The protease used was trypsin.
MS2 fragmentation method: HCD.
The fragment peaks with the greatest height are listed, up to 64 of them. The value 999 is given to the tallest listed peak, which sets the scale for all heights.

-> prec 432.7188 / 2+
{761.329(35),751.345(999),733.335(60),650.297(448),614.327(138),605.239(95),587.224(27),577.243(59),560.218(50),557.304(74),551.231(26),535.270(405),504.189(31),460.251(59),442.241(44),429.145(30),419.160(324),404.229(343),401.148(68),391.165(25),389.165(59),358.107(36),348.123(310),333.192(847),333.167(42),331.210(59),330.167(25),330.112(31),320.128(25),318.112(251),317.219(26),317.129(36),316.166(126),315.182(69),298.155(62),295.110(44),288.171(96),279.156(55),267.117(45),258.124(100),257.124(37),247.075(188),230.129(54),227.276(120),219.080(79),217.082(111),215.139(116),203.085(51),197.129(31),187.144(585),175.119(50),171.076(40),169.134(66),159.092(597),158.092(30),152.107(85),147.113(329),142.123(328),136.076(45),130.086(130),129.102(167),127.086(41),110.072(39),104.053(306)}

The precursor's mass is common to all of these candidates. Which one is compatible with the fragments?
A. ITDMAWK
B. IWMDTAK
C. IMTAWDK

A. The matched b and y ions number 8 for A, 2 for B and 2 for C.

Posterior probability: 99%
Identified fragments:
mz,ion
147.113,y1
333.192,y2
404.229,y3
535.270,y4
650.297,y5
751.345,y6
215.139,b2
330.167,b3
129.102,y1-H2O
130.086,y1-NH3
315.182,y2-H2O
316.166,y2-NH3
733.335,y6-H2O
197.129,b2-H2O
187.144,a2
203.085,int(MA)
217.082,int(TD)
219.080,int(DM-CO)
230.129,int(AW-CO)
247.075,int(DM)
258.124,int(AW)
318.112,int(DMA)
330.112,int(TDM-H2O)
348.123,int(TDM)
389.165,int(MAW)
419.160,int(TDMA)
504.189,int(DMAW)
104.053,imm M
159.092,imm W